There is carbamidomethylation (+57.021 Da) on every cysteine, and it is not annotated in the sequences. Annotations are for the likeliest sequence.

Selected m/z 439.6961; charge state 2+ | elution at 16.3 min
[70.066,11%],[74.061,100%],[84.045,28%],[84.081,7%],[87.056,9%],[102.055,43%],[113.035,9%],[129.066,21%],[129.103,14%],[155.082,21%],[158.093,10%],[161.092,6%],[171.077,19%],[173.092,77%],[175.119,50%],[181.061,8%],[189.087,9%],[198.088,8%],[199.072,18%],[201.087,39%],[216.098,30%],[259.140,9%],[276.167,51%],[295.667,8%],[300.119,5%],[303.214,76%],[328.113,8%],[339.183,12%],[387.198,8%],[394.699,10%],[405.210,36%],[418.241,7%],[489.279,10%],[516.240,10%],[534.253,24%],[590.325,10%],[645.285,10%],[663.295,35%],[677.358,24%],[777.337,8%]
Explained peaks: {"a1": 74.06, "imm(E-H2O)": 84.05, "imm(N)": 87.06, "imm(E)": 102.06, "y1-NH3": 158.09, "y1": 175.12, "b2-H2O": 198.09, "b2-NH3": 199.07, "b2": 216.10, "y2-NH3": 259.14, "y2": 276.17, "b3-NH3": 328.11, "y3-H2O": 387.20, "y3": 405.21, "y4-H2O": 516.24, "y4": 534.25, "y5-H2O": 645.29, "y5": 663.30, "y6": 777.34}
Proposed sequence: TNEEETR - 99%
Modifications: none | Calculated monoisotopic mass: 877.3777 Da | Explained intensity: 55% | Bonds covered: 6 of 6 | Residues the ladder does not order: none

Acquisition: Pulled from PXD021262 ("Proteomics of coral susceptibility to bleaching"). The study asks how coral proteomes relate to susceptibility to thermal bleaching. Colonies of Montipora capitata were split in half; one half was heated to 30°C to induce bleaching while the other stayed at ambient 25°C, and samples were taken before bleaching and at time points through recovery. Conditions of this sample: organism: Montipora capitata; material: coral tissue and skeletal matrix. Proteolytic enzyme: trypsin. Instrument = Q Exactive; fragmentation = HCD.